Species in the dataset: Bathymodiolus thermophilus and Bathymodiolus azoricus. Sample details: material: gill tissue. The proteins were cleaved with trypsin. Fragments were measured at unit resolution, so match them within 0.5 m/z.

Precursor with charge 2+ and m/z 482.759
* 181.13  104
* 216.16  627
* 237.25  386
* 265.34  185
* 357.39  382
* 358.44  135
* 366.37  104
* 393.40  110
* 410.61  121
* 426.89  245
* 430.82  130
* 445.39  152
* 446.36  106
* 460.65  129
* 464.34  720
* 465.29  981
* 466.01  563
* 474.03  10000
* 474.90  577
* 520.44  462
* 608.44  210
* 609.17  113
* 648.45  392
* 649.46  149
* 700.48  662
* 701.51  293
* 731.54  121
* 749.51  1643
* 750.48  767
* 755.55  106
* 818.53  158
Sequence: SQTQYPLK (almost certain)
Modifications: none
Elemental formula: C43H69N11O14
Explained intensity: 72%
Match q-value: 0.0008
Measured neutral mass: 963.503 Da
Order taken from the database: S1-Q2, P6-L7
Peak identities: 216.16 (b(2)); 357.39 (y(3)); 358.44 (y(3) iso1); 474.03 (p-H2O²⁺); 520.44 (y(4)); 608.44 (b(5)); 648.45 (y(5)); 649.46 (y(5) iso1); 749.51 (y(6)); 750.48 (y(6) iso1); 818.53 (b(7))